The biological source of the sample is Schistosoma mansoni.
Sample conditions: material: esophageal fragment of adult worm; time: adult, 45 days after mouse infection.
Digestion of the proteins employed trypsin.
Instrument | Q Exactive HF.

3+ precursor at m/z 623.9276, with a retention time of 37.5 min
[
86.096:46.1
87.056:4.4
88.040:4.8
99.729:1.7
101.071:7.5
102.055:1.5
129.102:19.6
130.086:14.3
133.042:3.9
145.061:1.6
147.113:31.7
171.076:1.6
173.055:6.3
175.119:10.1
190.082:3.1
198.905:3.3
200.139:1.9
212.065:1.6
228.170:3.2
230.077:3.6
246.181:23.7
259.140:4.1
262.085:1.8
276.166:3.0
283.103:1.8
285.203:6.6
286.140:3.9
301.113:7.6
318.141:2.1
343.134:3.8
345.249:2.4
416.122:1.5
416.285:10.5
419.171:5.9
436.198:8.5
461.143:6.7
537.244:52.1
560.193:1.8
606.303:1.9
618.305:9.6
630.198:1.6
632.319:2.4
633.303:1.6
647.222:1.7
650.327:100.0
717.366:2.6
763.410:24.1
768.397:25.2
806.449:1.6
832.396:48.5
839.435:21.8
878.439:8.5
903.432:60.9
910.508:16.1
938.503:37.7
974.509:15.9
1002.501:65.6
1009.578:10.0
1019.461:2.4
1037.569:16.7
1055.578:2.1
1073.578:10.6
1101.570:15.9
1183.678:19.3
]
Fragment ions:
  650.327 y5
  537.244 y4
  86.096 L/I immonium
  763.410 y6
  175.119 y1
  878.439 y7
  436.198 y3
  301.113 b3
  101.071 Q immonium
  461.143 b4
  173.055 b2
  419.171 y3-NH3
  88.040 a1
  87.056 N immonium
  259.140 y2-NH3
  133.042 C(cam) immonium
  276.166 y2
  632.319 y5-H2O
  283.103 b3-H2O
  145.061 a2
  633.303 y5-NH3
Putative peptide: DGQC[Carbamidomethyl]STDNNDIITC[Carbamidomethyl]TR, 99%
Modifications: carbamidomethylation on C4 and carbamidomethylation on C14 | Chemical formula: C70H116N24O32S2 | Error: -1.0 ppm | Intensity explained: 37% | Cleavages seen: 10 of 15 | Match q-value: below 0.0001 | Observed mass: 1868.761 Da | Residues the ladder does not order: D1-G2, S5-N9
Probably mixed in: RGVM[Oxidation]SAVDAVVK [z=2] - y1 147.113, y2 246.181, y3 345.249, y4 416.285, b6 618.305, b7 717.366, b8 832.396, b9 903.432, b10 1002.501, b11 1101.570